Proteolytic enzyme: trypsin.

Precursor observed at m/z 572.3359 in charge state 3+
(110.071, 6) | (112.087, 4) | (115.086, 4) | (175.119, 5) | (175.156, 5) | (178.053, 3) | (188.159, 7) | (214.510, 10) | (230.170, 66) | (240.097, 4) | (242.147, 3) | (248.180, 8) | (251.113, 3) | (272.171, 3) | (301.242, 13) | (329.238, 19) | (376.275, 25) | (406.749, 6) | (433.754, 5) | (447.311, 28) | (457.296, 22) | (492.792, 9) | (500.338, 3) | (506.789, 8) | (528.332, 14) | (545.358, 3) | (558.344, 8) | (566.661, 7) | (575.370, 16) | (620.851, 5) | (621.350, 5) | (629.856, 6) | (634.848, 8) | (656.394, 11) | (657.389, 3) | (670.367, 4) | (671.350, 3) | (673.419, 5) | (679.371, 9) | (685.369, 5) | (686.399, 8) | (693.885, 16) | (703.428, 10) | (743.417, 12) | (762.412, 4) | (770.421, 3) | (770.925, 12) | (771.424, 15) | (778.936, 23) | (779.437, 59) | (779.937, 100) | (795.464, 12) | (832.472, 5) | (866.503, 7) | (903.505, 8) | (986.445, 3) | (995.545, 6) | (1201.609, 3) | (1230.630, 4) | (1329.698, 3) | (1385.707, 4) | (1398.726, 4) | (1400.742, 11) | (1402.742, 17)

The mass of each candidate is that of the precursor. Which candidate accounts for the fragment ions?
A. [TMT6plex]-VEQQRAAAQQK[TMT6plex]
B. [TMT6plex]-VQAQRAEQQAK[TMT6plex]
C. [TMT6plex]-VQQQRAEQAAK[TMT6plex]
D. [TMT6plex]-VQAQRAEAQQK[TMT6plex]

(B)

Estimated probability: 0.99
What each peak is: tag ion 230.170; y2 447.311; y1 376.275; b2 457.296; b1 329.238; y10 2+ 693.885; y3 575.370; b3 528.332; a1 301.242; b5-NH3 795.464; b4 656.394; y4 703.428; y4-NH3 686.399; b7 2+ 506.789; y3-NH3 558.344; y6 903.505; b9 2+ 634.848; precursor-NH3 3+ 566.661; b6-NH3 866.503; y9 2+ 629.856; b5 2+ 406.749; b7-NH3 995.545; y9-H2O 2+ isotope 621.350; y5 832.472; b6-NH3 2+ 433.754; y9-H2O 2+ 620.851; y10-NH3 2+ 685.369; b10 2+ 670.367; immonium R-NH3 112.087; a3 500.338